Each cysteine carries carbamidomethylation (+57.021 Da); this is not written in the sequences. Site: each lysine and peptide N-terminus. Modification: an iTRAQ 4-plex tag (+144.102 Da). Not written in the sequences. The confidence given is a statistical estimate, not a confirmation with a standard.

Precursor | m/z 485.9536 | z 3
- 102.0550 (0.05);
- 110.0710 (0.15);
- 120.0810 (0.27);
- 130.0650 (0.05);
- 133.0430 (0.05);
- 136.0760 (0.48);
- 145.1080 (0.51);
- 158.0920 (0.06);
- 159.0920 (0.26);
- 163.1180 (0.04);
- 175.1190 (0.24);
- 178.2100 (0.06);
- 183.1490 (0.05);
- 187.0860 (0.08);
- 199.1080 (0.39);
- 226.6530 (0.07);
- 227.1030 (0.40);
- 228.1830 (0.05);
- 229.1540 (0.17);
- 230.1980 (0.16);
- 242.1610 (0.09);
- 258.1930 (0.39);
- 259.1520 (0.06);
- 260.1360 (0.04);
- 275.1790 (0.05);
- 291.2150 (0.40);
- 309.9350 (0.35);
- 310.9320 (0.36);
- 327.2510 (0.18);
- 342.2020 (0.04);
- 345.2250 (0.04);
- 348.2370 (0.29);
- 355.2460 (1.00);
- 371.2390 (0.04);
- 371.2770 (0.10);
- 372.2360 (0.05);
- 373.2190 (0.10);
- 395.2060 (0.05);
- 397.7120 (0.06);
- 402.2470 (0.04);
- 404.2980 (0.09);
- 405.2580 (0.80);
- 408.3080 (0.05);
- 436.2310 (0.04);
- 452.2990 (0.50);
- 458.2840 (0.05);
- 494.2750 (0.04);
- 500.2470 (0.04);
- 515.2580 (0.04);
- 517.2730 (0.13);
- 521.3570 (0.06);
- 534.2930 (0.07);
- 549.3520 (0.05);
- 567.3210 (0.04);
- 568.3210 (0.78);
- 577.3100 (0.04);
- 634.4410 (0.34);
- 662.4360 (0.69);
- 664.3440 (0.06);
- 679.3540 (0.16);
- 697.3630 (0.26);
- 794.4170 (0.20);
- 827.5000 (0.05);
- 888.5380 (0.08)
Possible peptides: {"PLPPLPEYGGK": "firm, 99%"}
Modifications: only the fixed ones
Molecular formula: C64[13C]6H110N14[15N]2O17
Calculated monoisotopic mass: 1454.8377 Da
Precursor error: +0.9 ppm
Explained intensity: 65%
Protein: ATP synthase peripheral stalk subunit b, mitochondrial (Atp5pb, Q9CQQ7)
Protein's organism: Mus musculus
Observed mass: 1454.839 Da
Cleavage: one end was not made by the enzyme
Residues the ladder does not order: none
Assignments: 102.0550 is imm(E), 136.0760 is imm(Y), 145.1080 is cleaved tag, 199.1080 is internal-PE-CO, 227.1030 is internal-PE, 242.1610 is b1, 291.2150 is y1, 327.2510 is a2, 348.2370 is y2, 355.2460 is b2, 397.7120 is y6++, 405.2580 is y3, 452.2990 is b3, 521.3570 is a4, 534.2930 is internal-PPLPE, 549.3520 is b4, 568.3210 is y4, 634.4410 is a5, 662.4360 is b5, 679.3540 is y5-H2O, 697.3630 is y5, 794.4170 is y6, 888.5380 is b7

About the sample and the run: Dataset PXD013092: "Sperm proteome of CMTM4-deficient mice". Sample organism: Mus musculus. Recorded for this sample: material: sperm; itraq mix: Cmtm4 knockout and wild type. Cleaved with trypsin. The spectra were recorded on Q Exactive.